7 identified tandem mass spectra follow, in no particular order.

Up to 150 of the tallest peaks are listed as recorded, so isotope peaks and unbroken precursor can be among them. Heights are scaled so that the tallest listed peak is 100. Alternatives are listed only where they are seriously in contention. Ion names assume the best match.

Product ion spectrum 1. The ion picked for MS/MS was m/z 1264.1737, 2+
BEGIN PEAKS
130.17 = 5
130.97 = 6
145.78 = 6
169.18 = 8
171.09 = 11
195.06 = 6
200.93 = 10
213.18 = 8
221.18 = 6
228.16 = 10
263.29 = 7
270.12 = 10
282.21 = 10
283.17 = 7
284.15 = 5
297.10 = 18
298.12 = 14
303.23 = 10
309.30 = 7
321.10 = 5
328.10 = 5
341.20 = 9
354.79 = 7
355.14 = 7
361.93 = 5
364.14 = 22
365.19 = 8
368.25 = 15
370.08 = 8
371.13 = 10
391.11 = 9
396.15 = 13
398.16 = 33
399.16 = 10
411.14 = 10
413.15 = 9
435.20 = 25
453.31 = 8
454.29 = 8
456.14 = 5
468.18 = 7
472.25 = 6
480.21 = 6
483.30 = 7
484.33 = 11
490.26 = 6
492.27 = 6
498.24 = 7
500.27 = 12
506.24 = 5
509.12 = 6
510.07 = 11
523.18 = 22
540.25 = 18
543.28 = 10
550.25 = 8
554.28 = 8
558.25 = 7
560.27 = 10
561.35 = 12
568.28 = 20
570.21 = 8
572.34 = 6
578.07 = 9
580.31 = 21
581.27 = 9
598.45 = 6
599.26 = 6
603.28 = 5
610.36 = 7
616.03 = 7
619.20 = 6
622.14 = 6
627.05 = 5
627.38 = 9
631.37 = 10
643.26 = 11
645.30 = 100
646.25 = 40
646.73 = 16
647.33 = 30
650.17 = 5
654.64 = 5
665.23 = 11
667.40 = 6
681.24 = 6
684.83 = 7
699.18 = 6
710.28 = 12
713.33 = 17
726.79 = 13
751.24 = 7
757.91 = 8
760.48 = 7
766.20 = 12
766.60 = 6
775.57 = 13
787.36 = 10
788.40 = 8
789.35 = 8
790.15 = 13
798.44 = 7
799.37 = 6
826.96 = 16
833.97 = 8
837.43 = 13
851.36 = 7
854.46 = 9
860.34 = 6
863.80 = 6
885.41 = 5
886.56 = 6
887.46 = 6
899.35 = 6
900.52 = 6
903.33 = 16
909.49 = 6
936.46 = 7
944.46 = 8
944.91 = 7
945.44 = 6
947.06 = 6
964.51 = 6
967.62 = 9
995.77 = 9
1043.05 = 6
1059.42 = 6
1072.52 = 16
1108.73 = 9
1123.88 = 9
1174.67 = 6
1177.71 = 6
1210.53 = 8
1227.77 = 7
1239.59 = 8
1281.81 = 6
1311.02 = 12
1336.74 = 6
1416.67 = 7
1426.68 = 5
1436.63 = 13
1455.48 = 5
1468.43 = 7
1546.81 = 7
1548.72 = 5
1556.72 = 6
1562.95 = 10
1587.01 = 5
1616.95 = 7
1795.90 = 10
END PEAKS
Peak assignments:
364.14 → y3
435.20 → y4
645.30 → y6
944.46 → y9
1059.42 → y10
1546.81 → y14
270.12 → b3
398.16 → b4
568.28 → b6
681.24 → b7
627.38 → y6-18
1416.67 → y13-17
480.21 → b5-17
550.25 → b6-18
964.51 → b9-17
171.09 → a2
540.25 → a6
399.16 → b4+i
646.25 → y6+i
Best match: TPAQVALNWLVFQDSVIPIAGC[Carbamidomethyl]K - 90%
Modifications: carbamidomethylation on C22
Bond coverage: 10 of 22
Protein match: Aldo/keto reductase (Tery_0458, Q119A8)
Position in protein: 259-281

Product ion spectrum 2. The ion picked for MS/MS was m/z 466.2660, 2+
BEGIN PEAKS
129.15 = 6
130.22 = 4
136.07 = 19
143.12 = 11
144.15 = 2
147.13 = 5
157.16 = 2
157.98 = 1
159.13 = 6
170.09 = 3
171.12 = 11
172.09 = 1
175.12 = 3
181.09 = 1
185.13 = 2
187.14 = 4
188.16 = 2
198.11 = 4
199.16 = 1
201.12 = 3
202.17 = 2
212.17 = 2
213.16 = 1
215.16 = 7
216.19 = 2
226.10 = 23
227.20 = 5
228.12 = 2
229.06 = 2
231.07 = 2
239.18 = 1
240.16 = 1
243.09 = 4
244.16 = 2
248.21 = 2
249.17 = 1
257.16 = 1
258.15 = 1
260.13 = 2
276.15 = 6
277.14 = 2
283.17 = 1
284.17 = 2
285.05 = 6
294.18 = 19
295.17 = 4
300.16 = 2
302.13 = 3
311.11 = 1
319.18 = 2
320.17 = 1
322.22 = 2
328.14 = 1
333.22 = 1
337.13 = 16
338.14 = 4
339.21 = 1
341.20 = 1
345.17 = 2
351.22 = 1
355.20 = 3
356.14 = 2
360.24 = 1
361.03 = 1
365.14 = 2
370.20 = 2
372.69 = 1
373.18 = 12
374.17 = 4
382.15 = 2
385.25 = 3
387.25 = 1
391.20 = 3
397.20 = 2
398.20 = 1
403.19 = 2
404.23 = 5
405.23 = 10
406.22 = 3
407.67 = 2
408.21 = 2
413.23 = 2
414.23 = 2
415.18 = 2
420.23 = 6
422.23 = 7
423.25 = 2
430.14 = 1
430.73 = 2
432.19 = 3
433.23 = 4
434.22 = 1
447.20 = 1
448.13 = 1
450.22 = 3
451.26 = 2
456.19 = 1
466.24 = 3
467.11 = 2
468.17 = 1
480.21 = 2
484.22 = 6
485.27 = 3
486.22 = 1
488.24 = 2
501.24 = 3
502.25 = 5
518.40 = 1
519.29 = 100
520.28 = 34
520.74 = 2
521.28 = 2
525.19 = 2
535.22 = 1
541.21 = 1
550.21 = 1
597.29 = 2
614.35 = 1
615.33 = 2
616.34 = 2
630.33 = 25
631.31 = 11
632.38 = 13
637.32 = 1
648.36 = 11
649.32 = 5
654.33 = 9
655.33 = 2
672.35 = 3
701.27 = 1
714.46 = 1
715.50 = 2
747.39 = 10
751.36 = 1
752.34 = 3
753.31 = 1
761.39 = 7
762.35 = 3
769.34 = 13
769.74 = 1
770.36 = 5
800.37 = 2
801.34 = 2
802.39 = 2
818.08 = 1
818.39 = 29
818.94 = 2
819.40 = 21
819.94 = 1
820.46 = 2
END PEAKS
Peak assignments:
147.13 → y1
294.18 → y2
422.23 → y3
519.29 → y4
648.36 → y5
761.39 → y6
818.39 → y7
171.12 → b2
276.15 → y2-18
404.23 → y3-18
405.23 → y3-17
502.25 → y4-17
630.33 → y5-18
143.12 → a2
385.25 → a4
406.22 → y3-17+i
423.25 → y3+i
520.28 → y4+i
649.32 → y5+i
762.35 → y6+i
Best match: LGIEPQFK - 99%
Modifications: none
Bond coverage: 7 of 7
Protein match: Acetylglutamate kinase (argB, Q116Q9)
Position in protein: 83-90

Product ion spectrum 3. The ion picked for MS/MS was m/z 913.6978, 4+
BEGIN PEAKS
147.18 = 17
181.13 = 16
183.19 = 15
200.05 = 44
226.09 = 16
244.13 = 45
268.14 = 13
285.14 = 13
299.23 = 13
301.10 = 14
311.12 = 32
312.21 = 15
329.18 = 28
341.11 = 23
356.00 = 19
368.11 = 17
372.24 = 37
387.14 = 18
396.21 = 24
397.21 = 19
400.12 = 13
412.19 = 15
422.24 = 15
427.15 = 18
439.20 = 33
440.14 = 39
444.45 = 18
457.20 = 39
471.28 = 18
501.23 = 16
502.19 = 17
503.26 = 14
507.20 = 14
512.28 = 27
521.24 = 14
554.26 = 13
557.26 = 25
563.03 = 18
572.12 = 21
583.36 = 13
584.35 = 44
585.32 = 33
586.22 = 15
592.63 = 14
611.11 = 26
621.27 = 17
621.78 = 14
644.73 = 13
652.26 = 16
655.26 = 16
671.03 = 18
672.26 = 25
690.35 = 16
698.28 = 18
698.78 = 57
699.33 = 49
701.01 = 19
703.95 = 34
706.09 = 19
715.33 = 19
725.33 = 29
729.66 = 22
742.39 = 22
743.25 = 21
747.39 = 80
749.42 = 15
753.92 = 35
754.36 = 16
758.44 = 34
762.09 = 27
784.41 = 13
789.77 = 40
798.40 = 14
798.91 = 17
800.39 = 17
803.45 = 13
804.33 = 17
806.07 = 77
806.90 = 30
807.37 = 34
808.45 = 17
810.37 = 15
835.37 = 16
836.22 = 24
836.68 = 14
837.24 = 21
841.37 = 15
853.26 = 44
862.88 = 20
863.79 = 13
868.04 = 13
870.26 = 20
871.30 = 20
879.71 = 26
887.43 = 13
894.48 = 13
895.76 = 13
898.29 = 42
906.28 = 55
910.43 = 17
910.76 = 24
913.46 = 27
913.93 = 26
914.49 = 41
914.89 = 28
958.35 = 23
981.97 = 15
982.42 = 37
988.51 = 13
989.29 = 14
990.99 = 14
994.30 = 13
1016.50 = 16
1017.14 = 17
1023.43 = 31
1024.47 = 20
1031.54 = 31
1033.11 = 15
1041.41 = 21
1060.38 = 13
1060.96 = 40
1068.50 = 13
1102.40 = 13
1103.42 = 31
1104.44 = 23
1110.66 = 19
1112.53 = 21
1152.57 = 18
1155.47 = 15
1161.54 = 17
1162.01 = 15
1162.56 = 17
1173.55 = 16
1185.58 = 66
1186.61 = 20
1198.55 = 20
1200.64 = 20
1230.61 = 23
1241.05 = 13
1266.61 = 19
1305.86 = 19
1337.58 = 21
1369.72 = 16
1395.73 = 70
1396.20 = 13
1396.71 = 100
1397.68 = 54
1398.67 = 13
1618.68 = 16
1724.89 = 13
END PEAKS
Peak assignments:
147.18 → y1
244.13 → y2
372.24 → y3
584.35 → y5
758.44 → y7
887.43 → y8
1185.58 → y11
1395.73 → y13
990.99 → y18^2
699.33 → y19^3
1161.54 → y21^2
329.18 → b3
457.20 → b4
554.26 → b5
655.26 → b6
742.39 → b7
958.35 → b9
226.09 → y2-18
311.12 → b3-18
439.20 → b4-18
440.14 → b4-17
725.33 → b7-17
1041.41 → b10-18
1155.47 → b11-17
301.10 → a3
1186.61 → y11+i
Best match: QEAQPTSESTISANLDQQEAQPIGQLESSPDKPK - 99%
Modifications: none
Bond coverage: 17 of 33
Protein match: Sulfite reductase [ferredoxin] (Tery_3544, Q10YP3)
Position in protein: 810-843

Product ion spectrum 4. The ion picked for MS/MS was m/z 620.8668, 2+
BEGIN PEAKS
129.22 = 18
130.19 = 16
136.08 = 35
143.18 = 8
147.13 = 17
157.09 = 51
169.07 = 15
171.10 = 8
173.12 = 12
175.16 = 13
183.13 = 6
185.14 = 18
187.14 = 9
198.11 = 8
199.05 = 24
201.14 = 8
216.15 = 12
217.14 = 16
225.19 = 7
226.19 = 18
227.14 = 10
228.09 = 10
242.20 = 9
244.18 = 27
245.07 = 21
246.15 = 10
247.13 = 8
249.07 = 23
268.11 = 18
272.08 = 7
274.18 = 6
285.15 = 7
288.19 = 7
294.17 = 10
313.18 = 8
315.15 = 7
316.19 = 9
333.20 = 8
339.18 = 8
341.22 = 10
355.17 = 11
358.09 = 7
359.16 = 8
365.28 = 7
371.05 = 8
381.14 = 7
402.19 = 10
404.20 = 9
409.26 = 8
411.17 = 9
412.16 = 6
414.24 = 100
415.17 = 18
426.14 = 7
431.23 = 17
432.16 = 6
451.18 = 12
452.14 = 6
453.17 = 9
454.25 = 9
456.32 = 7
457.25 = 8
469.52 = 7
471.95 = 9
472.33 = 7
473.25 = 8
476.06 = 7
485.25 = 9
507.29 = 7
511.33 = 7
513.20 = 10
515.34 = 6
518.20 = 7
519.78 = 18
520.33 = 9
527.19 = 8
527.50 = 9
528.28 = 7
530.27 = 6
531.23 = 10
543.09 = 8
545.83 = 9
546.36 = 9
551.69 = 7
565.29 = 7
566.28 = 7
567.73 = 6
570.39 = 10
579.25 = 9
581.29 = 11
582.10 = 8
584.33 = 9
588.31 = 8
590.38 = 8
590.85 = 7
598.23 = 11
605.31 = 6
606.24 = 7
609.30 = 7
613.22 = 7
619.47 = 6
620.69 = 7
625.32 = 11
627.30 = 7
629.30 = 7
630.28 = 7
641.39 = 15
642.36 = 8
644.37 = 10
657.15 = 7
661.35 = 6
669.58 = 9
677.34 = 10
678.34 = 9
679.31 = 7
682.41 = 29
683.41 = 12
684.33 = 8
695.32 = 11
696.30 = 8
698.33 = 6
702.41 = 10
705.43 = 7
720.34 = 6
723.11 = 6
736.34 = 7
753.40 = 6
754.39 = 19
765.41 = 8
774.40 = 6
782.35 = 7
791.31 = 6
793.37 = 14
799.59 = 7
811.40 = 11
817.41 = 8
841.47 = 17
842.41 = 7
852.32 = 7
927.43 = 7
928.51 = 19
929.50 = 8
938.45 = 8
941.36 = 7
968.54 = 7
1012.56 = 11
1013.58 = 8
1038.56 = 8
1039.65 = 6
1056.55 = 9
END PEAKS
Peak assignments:
147.13 → y1
246.15 → y2
414.24 → y4
527.19 → y5
641.39 → y6
754.39 → y7
841.47 → y8
928.51 → y9
1056.55 → y10
185.14 → b2
313.18 → b3
1038.56 → y10-18
157.09 → a2
285.15 → a3
415.17 → y4+i
642.36 → y6+i
842.41 → y8+i
929.50 → y9+i
Best match: ALQSSLNIPAVK - 99%
Modifications: none
Bond coverage: 9 of 11
Protein match: Penicillin-binding protein, 1A family (Tery_0444, Q119C1)
Position in protein: 456-467

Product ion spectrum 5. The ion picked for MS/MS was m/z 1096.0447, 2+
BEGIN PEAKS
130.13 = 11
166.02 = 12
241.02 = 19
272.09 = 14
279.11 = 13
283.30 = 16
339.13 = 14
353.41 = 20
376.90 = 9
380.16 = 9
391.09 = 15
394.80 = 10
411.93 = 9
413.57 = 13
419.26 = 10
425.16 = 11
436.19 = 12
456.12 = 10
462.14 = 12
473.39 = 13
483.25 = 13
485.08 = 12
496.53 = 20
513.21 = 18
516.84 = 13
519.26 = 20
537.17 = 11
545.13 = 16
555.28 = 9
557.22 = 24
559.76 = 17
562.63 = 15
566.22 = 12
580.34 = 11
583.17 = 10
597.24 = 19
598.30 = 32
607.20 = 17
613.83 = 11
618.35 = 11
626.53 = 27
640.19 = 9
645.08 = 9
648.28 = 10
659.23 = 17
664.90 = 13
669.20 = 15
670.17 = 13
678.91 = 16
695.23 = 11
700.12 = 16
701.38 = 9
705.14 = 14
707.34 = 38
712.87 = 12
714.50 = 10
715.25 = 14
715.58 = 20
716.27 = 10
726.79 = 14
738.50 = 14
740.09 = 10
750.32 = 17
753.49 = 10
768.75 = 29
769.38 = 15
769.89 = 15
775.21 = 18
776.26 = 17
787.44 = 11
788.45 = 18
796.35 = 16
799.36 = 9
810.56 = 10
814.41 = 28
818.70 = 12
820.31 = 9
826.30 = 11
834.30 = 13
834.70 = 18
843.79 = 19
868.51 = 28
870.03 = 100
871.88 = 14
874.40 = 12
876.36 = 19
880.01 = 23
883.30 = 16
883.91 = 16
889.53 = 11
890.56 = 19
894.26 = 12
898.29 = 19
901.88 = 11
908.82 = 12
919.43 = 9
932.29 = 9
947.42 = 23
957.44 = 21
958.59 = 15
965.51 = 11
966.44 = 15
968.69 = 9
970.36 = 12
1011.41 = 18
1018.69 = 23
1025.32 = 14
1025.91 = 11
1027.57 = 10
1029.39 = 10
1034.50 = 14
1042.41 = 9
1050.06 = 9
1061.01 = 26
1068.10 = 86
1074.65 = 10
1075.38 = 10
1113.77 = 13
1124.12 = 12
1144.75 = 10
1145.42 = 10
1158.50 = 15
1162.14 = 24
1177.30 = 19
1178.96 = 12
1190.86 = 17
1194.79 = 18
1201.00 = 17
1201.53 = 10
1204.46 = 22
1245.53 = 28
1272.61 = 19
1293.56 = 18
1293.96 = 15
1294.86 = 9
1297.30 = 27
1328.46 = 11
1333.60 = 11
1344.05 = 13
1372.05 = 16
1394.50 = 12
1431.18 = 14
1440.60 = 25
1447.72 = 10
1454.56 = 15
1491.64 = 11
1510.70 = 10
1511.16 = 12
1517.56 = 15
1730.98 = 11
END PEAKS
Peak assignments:
566.22 → y4
1034.50 → y9
462.14 → b4
715.25 → b7
957.44 → b10
598.30 → b6-18
769.38 → b8-17
826.30 → b9-17
958.59 → b10+i
Best match: IANYPGVAGNISGNALLDEM[Oxidation]R - 90%
Modifications: oxidation on M20
Bond coverage: 5 of 20
Protein match: Thioredoxin-disulfide reductase (Tery_1699, Q114W0)
Position in protein: 49-69

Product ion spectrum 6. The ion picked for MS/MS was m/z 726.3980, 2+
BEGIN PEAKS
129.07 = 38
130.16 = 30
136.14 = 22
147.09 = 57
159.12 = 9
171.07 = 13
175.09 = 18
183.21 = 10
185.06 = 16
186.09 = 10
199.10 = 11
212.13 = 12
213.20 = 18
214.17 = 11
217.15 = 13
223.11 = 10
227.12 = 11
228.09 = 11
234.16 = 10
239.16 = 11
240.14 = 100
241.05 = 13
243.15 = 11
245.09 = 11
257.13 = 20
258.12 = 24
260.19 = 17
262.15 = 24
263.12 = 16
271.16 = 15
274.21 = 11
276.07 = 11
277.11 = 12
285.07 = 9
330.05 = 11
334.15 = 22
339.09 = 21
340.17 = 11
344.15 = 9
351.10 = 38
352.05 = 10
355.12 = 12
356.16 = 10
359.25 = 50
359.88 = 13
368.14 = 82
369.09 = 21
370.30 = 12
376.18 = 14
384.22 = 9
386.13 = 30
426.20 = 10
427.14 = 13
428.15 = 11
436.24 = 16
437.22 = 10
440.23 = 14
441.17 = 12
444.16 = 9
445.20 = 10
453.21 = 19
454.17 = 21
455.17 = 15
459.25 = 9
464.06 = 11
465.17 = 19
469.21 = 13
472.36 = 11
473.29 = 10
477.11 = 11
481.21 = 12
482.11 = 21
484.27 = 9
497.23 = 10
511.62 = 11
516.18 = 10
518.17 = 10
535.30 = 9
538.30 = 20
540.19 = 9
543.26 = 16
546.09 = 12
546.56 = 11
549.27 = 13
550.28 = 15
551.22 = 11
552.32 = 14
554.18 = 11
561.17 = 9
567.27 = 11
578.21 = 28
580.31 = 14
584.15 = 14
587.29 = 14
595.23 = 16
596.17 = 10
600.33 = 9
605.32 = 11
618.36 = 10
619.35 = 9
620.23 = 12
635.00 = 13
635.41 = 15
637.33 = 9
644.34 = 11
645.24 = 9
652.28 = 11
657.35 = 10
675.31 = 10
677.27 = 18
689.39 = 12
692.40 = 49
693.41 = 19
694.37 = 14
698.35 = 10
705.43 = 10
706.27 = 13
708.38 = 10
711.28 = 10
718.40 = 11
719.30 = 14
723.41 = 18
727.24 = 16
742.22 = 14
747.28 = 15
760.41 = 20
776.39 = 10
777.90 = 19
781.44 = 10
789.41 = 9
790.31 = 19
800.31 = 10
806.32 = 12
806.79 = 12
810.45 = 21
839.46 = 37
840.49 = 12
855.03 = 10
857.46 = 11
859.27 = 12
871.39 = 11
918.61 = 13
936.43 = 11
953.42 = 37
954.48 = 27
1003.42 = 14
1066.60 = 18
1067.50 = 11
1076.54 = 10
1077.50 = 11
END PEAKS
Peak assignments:
147.09 → y1
260.19 → y2
359.25 → y3
472.36 → y4
635.41 → y5
692.40 → y6
839.46 → y7
953.42 → y8
1066.60 → y9
258.12 → b2
386.13 → b3
760.41 → b6
129.07 → y1-18
243.15 → y2-17
618.36 → y5-17
240.14 → b2-18
368.14 → b3-18
481.21 → b4-18
595.23 → b5-18
800.31 → b7-17
136.14 → Y immonium
693.41 → y6+i
840.49 → y7+i
954.48 → y8+i
1067.50 → y9+i
Best match: EQQLNFGYIVIK - 99%
Modifications: none
Bond coverage: 10 of 11
Protein match: Metal-dependent carboxypeptidase (Tery_3995, Q10XK6)
Position in protein: 211-222

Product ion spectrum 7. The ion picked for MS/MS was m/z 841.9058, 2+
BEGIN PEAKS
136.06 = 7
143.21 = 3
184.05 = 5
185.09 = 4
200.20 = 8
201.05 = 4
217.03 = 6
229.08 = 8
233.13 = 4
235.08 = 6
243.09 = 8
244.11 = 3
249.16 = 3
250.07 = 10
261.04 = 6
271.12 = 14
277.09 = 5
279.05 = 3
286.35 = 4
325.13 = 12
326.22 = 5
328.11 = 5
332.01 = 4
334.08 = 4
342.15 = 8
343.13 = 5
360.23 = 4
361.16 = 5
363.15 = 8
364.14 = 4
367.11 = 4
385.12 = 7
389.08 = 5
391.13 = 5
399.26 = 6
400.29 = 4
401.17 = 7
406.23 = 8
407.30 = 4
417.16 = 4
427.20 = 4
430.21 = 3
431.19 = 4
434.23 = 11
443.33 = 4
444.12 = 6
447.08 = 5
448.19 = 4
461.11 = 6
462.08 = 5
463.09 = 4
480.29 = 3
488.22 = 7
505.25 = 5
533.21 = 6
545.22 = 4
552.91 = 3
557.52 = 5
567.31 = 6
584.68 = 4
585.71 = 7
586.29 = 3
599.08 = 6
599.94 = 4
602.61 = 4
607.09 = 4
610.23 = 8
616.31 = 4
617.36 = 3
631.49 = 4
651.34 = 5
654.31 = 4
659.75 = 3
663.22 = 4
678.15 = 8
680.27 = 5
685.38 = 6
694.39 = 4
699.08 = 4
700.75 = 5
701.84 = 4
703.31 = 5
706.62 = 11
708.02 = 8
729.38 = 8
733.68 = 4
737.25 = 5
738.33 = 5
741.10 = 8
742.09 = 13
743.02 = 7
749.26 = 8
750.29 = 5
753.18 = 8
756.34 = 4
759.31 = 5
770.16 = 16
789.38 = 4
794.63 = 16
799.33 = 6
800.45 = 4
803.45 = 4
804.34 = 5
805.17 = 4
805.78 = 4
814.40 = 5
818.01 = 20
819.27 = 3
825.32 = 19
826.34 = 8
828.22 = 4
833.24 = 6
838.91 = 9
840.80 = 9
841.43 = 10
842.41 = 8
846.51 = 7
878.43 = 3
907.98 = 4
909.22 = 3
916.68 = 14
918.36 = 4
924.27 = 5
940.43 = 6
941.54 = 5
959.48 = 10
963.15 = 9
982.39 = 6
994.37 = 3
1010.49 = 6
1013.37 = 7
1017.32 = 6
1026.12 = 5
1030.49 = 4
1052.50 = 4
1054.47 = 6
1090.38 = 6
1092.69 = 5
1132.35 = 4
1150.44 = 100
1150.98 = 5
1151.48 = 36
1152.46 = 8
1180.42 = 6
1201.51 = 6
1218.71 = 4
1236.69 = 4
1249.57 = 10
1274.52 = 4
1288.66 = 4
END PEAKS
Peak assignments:
391.13 → y3
488.22 → y4
651.34 → y5
738.33 → y6
825.32 → y7
940.43 → y8
1150.44 → y10
1249.57 → y11
271.12 → b4
434.23 → b5
533.21 → b6
1274.52 → b13-18
243.09 → a4
406.23 → a5
505.25 → a6
136.06 → Y immonium
826.34 → y7+i
Best match: AGAAYVPLDSSYPSER - 99%
Modifications: none
Bond coverage: 9 of 15
Protein match: Amino acid adenylation domain (Tery_2968, Q110E8)
Position in protein: 537-552

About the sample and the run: The biological source of the sample is Trichodesmium erythraeum IMS101. Recorded for this sample: strain: IMS101. Enzyme: trypsin. MS/MS acquired on Orbitrap Fusion. Fragment m/z values are accurate only to about 0.5.